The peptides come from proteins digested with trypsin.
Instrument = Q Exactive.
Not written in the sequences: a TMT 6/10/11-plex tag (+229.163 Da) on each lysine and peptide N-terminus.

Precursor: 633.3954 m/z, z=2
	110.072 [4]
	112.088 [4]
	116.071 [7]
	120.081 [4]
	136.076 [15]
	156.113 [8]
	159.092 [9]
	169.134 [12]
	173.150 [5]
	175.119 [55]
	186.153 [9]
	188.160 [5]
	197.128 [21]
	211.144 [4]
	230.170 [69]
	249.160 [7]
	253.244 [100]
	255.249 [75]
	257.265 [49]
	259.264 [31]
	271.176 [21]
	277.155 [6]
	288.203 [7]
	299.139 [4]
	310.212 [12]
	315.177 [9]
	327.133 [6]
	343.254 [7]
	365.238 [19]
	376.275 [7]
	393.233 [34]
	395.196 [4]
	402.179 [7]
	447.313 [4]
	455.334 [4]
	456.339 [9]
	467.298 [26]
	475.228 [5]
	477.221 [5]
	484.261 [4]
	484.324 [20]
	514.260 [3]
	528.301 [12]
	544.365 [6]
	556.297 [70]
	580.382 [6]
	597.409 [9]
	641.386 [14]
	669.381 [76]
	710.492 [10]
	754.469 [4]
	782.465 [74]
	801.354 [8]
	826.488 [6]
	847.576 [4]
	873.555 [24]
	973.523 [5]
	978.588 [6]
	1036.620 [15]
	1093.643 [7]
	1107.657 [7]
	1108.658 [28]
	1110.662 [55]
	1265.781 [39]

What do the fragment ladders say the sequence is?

Charge 2+ and m/z 633.3954 put the neutral mass of the precursor at 1264.776 Da.

From the C-terminus, the y series, with water plus one proton (19.018) as its origin:
y1 175.119: +156.101 = R
y2 288.203: +113.084 = L/I
y4 484.324: +196.121 = possibly P + V
y5 597.409: +113.085 = L/I
y6 710.492: +113.083 = L/I
y7 873.555: +163.063 = Y
Interval from the last y ion to the full peptide (MH+): 392.23 = Y with the terminal +229.16

b ions: N-terminus first, starting mass one proton (1.007):
b1 393.233: +392.226 = Y with the terminal +229.16
b2 556.297: +163.064 = Y
b3 669.381: +113.084 = L/I
b4 782.465: +113.084 = L/I
b6 978.588: +196.123 = possibly P + V
How far from the last b ion to MH+ minus water? 269.18 = possibly L/I + R

From these steps alone: YYLL[196.123]LR. L = Leu or Ile.

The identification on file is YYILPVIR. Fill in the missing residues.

- PV: calculated 196.121, observed 196.123
Its calculated mass is 1264.775 Da, and the precursor gives 1264.776.

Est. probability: 99%
Matched peaks:
669.381  b(3)+
782.465  b(4)+
556.297  b(2)+
230.170  whole tag
175.119  y(1)+
1265.781  p+
393.233  b(1)+
467.298  y(4)-NH3+
873.555  y(7)+
197.128  PV internal
271.176  y(2)-NH3+
484.324  y(4)+
365.238  a(1)+
136.076  imm Y
641.386  a(3)+
169.134  PV-CO internal
310.212  LPV internal
528.301  a(2)+
710.492  y(6)+
597.409  y(5)+
249.160  YI-CO internal
288.203  y(2)+
277.155  YI internal
978.588  b(6)+
580.382  y(5)-NH3+
754.469  a(4)+
211.144  LP internal
112.088  imm R-NH3